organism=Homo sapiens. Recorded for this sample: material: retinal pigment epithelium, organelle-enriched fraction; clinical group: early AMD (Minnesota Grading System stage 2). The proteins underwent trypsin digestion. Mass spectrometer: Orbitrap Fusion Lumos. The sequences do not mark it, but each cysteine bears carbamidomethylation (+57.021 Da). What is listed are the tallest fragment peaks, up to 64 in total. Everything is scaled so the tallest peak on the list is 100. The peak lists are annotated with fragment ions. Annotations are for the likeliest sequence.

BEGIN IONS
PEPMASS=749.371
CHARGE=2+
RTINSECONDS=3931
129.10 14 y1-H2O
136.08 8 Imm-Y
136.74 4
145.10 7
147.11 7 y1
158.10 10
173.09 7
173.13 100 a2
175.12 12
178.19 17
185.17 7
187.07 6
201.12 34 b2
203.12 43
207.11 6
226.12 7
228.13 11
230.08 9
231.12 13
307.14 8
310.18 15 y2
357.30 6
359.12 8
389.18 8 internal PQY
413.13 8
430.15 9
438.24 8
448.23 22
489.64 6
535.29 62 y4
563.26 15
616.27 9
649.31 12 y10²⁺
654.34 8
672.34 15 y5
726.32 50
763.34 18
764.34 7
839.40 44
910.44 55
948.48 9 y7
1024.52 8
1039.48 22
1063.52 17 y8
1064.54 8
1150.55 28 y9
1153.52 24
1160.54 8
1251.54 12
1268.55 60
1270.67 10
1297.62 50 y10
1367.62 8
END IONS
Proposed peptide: TVFSDYLHPQYK
Match confidence: very high
Molecular formula: C71H100N16O20 | Calculated mass: 1496.7300 Da | Intensity explained: 39% | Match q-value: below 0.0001 | Source protein: Cell cycle progression protein 1 (CCPG1, Q9ULG6) | Position in protein: 564-575 | Precursor neutral mass: 1496.727 Da